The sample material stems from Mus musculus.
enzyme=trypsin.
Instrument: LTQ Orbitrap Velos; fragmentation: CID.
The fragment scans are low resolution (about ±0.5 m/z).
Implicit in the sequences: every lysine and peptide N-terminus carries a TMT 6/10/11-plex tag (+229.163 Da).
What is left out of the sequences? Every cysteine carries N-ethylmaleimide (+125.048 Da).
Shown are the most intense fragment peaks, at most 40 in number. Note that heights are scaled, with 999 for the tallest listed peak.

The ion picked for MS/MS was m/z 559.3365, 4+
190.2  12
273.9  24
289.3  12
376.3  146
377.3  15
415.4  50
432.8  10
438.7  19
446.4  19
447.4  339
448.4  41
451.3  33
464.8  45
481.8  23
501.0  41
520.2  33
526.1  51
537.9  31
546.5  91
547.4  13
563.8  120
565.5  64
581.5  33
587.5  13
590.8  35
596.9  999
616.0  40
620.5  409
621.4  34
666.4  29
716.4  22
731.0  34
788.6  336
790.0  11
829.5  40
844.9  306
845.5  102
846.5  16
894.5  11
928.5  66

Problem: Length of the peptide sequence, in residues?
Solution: 15 residues in total.

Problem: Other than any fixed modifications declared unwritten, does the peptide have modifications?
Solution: No, there is none to report.

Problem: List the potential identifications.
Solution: SAGVKVETTEDLVAK
P(correct): 0.99

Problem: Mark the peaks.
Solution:
- y1, 376.3
- y2, 447.4
- y3, 546.5
- y3(2+), 273.9
- b5(2+), 451.3
- b6(2+), 501.0
- b7(2+), 565.5
- b8(2+), 616.0
- b9(2+), 666.4
- b10(2+), 731.0
- b11(2+), 788.6
- b12(2+), 844.9
- y1 M+1, 377.3
- y2 M+1, 448.4
- y3 M+1, 547.4

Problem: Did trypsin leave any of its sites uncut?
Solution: Yes: after K5 (1 in all).